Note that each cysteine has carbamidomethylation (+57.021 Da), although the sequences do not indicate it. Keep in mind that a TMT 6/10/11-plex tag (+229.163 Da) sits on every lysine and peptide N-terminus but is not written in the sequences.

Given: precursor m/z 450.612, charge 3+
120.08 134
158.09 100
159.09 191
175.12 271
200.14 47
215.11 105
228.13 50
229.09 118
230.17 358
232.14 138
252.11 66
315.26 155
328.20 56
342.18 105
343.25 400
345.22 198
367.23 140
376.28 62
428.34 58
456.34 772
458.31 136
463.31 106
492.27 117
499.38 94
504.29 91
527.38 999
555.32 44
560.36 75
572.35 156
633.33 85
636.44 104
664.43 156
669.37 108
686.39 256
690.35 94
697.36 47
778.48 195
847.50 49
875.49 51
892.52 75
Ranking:
#1 ILAHNNLIGR: 99%
Modified residues: only the fixed ones | Chemical formula: C57[13C]4H105N18[15N]O15 | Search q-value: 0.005 | Measured neutral mass: 1348.814 Da | Order not fixed by the main ion series: none
Peaks accounted for: 527.38 b3 | 456.34 b2 | 343.25 b1 | 230.17 intact tag | 175.12 y1 | 686.39 y6 | 345.22 y3 | 778.48 b5 | 572.35 y5 | 664.43 b4 | 315.26 a1 | 232.14 y2 | 458.31 y4 | 229.09 internal-NN | 669.37 y6-NH3 | 342.18 internal-NNL | 215.11 y2-NH3 | 636.44 a4 | 158.09 y1-NH3 | 499.38 a3 | 504.29 y9 2+ | 892.52 b6 | 252.11 internal-HN | 428.34 a2 | 328.20 y3-NH3 | 875.49 b6-NH3 | 228.13 internal-NL | 200.14 internal-NL-CO | 555.32 y5-NH3

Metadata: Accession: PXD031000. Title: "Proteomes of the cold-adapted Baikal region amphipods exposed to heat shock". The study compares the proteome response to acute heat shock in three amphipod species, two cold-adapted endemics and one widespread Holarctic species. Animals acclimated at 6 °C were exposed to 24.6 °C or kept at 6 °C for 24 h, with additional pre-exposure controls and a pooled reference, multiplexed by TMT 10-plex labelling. Sample conditions: organism: Eulimnogammarus cyaneus; material: whole body; mixed conditions: heat shock (24.6 °C, 24 h), control 6 °C before and after exposition, pooled reference. Digestion: trypsin. Source instrument: Q Exactive. Charge deconvolution was applied to those fragments whose charge was readable.